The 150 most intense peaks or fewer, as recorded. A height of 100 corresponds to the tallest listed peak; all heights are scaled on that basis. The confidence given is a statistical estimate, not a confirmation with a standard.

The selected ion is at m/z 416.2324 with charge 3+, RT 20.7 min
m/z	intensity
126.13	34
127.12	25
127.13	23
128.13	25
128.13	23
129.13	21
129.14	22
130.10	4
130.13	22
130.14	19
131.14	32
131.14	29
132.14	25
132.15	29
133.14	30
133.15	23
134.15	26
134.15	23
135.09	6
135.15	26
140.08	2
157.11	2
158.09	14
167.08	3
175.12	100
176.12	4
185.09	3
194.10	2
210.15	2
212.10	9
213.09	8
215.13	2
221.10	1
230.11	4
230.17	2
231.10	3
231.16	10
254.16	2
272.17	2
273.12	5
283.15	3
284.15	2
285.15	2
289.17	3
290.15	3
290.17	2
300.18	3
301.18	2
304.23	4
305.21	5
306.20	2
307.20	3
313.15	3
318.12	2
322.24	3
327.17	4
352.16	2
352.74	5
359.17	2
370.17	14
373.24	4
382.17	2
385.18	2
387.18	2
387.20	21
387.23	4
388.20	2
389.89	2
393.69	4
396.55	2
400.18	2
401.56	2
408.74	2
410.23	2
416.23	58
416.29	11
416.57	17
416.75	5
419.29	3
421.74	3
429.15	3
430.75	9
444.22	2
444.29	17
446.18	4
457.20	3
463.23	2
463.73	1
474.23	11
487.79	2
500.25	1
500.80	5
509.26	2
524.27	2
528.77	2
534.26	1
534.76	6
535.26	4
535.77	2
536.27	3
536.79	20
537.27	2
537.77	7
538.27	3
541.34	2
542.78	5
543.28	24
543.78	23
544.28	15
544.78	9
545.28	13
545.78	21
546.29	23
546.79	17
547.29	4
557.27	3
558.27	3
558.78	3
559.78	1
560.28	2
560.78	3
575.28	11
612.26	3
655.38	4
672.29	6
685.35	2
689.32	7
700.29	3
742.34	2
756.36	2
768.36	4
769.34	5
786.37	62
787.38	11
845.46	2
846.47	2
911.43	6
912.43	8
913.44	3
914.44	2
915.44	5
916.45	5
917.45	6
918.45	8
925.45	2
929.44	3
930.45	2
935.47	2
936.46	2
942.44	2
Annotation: 175.12 is y1 +R | 290.15 is y2 +D | 387.20 is y3 +P | 194.10 is y3++ | 474.23 is y4 +S | 575.28 is y5 +T | 689.32 is y6 +N | 786.37 is y7 +P | 393.69 is y7++ | 231.16 is b1++ +[TMTpro]-R | 387.23 is b4++ +PNT | 430.75 is b5++ +S | 536.79 is b7++ +PD | 157.11 is y1-H2O | 158.09 is y1-NH3 | 273.12 is y2-NH3 | 370.17 is y3-NH3 | 457.20 is y4-NH3 | 557.27 is y5-H2O | 672.29 is y6-NH3 | 768.36 is y7-H2O | 769.34 is y7-NH3 | 385.18 is y7-NH3++ | 541.34 is b2-NH3 | 655.38 is b3-NH3 | 421.74 is b5-H2O++ | 410.23 is parent-H2O+++ | 416.23 is parent+++ | 167.08 is internal SP-H2O | 185.09 is internal SP | 212.10 is internal PN | 213.09 is internal PD | 313.15 is internal PNT | 400.18 is internal PNTS | 612.26 is internal PNTSPD | 305.21 is whole tag | 126.13 is reporter ion | 127.12 is reporter ion | 127.13 is reporter ion | 128.13 is reporter ion | 128.13 is reporter ion | 129.13 is reporter ion | 129.14 is reporter ion | 130.13 is reporter ion | 130.14 is reporter ion | 131.14 is reporter ion | 131.14 is reporter ion | 132.14 is reporter ion | 132.15 is reporter ion | 133.14 is reporter ion | 133.15 is reporter ion | 134.15 is reporter ion | 134.15 is reporter ion | 135.15 is reporter ion | 176.12 is y1 isotope | 388.20 is y3 isotope | 416.57 is parent+++ isotope | 787.38 is y7 isotope
Top hit: [TMTpro]-RPNTSPDR (prob. 0.99)
Mods: a TMTpro tag on the N-terminus
Mass error: +0.3 ppm
Bonds covered: 7 of 7
Precursor neutral mass: 1245.675 Da

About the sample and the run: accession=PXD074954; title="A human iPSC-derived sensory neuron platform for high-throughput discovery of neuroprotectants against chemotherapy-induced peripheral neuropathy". The sample was sourced from Homo sapiens. The sample: run type: fraction series; extract: Fe-NTA phosphopeptide enrichment; fraction: 9. For digestion, trypsin was used. Acquired on Orbitrap Ascend with HCD.